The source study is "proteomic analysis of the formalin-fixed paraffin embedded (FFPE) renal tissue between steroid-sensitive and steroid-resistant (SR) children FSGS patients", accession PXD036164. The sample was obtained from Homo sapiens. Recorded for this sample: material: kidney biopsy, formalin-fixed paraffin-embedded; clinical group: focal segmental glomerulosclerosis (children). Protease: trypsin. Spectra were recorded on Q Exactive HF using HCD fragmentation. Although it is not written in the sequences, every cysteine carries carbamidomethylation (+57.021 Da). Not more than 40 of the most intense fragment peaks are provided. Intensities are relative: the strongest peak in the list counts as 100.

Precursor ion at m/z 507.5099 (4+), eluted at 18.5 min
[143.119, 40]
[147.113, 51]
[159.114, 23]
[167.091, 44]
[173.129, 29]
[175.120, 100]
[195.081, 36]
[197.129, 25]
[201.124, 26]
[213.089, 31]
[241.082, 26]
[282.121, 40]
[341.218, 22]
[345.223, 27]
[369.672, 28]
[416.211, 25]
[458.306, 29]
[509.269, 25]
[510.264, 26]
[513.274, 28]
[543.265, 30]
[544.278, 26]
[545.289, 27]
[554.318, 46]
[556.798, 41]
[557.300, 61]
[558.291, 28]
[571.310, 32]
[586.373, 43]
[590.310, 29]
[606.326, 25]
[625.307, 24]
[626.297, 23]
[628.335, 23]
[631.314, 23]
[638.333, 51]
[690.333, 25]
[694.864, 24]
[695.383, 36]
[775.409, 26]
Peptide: EEVSGHLYSGSTGHQIGLR (prob. 99%)
Modified residues: none
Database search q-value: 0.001
Protein: Protein FAM234A (FAM234A, Q9H0X4)
Neutral mass: 2026.010 Da
Residues whose order the peaks leave open: V3-G5, G10-H14, G17-L18
Labelled peaks: y1 at 175.12, b2-18 at 241.08, int. SGH at 282.12, y3 at 345.22, y4 at 458.31, y14^3+ at 509.27, y10^2+ at 513.27, y11^2+ at 556.80, y5 at 586.37, y17^3+ at 590.31, y12^2+ at 638.33, y13^2+ at 694.86